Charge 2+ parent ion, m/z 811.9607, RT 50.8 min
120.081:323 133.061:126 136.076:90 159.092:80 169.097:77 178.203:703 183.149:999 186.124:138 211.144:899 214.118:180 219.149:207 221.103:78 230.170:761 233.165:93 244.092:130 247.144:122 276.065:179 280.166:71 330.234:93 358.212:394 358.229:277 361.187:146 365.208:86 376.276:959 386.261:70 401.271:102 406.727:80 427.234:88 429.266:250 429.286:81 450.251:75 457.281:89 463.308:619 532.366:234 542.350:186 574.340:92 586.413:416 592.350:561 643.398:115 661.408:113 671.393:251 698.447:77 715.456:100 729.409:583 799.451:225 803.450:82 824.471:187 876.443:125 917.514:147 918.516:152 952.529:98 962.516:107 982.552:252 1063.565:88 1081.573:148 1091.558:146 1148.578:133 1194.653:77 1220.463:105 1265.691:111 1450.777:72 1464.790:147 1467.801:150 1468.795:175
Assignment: [+229.1629]-QALEQYEGVK[+229.1629] (very strong, 99%)
Modifications: a TMT 6/10/11-plex tag on the N-terminus and a TMT 6/10/11-plex tag on K10; Monoisotopic mass: 1621.9081 Da; Mass error: -0.8 ppm; Bonds covered: 9 of 9; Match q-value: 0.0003; Protein: Switch-associated protein 70 (Swap70, Q6A028); Location: 512-521; Order not fixed by the main ion series: none
Identified fragments: imm. Y at 136.076, tag ion at 230.170, a1+ at 330.234, b1+ at 358.229, y1+ at 376.276, a2+ at 401.271, b2+ at 429.266, y3+ at 532.366, b3+ at 542.350, y4-H2O+ at 643.398, y4+ at 661.408, b4+ at 671.393, b5+ at 799.451, prec-NH3++ at 803.450, y5+ at 824.471, y6+ at 952.529, b6+ at 962.516, y7-H2O+ at 1063.565, y7+ at 1081.573, b7+ at 1091.558, b8+ at 1148.578, y8+ at 1194.653, y9+ at 1265.691

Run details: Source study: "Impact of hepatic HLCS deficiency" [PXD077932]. This one is from Mus musculus. Sample details: run type: fraction series; material: liver; genotype: Hlcs floxed; time: 24 h fasted; tmt mix: eGFP-injected control and iCre-injected Hlcs liver knockout; fraction: 14. Peptides were generated by digestion with trypsin. Instrument: Orbitrap Fusion Lumos, HCD.